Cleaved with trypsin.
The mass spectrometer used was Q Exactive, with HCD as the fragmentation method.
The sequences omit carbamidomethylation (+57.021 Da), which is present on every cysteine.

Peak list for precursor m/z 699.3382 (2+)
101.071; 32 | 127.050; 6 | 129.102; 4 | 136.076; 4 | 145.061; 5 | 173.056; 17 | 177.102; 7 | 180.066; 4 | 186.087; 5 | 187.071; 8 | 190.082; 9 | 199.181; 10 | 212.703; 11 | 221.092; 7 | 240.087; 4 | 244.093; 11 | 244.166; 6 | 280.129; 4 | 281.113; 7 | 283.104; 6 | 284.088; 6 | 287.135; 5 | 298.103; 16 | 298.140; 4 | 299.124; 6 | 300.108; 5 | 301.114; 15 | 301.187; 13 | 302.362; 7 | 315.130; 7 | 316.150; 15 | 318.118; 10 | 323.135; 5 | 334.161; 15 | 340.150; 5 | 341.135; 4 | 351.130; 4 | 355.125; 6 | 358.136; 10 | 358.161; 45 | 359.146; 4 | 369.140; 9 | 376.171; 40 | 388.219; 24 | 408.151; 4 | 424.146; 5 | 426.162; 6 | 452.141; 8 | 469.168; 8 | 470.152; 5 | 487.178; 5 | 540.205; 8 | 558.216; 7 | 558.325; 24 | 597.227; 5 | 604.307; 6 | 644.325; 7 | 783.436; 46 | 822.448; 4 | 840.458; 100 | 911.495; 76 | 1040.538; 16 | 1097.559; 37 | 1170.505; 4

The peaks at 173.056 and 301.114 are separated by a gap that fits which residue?
The gap amounts to 128.058; the matching residue is glutamine (Q) at residue mass 128.059.

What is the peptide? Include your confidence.
GDQGEAGPQGLSGPK (very strong, 99%)

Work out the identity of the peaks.
Imm-Q: 101.071
y(1)-18: 129.102
a(2): 145.061
b(2): 173.056
internal-QG: 186.087
internal-GE: 187.071
internal-DQ: 244.093
y(2): 244.166
b(3)-18: 283.104
b(3)-17: 284.088
b(3): 301.114
y(3): 301.187
internal-QGE: 315.130
b(4): 358.136
y(4): 388.219
b(5)-18: 469.168
b(5)-17: 470.152
b(5): 487.178
b(6)-18: 540.205
b(6): 558.216
y(6): 558.325
b(7)-18: 597.227
y(13)-18^2: 604.307
y(8): 783.436
y(9)-18: 822.448
y(9): 840.458
y(10): 911.495
y(11): 1040.538
y(12): 1097.559

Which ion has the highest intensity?
At m/z 840.458: y(9), corresponding to the last 9 residues (GPQGLSGPK), charge 1+.

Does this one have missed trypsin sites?
There are none.

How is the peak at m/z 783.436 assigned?
The signal at m/z 783.436 is annotated y(8): the last 8 residues (PQGLSGPK), charge 1+.

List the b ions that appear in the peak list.
b2, b3, b4, b5 and b6.